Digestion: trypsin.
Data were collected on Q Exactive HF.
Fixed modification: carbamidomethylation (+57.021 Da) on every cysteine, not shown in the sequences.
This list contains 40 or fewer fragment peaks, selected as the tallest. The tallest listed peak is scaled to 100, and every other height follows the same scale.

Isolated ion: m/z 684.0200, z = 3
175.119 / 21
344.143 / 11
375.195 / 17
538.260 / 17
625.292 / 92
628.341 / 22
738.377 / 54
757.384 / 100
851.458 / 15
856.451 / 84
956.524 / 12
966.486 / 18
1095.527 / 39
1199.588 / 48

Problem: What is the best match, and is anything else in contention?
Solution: RAITADEVVEDLLSYAER, 0.99

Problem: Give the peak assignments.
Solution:
ion	m/z
y1	175.119
int(DEV)	344.143
y3	375.195
y4	538.260
y5	625.292
b6	628.341
y6	738.377
b7	757.384
y7	851.458
b8	856.451
y8	966.486
y9	1095.527
b11	1199.588

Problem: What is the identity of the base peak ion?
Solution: m/z 757.384: b7, the first 7 residues (RAITADE), charge 1+.

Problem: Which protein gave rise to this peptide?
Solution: Adenylosuccinate synthase (NMQ05_00465, A0ACD4B5X1, Microbacterium maritypicum), residues 178 to 195; it is shared, with other genes numbering 2.

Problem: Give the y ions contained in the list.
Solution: y1, y3, y4, y5, y6, y7, y8 and y9.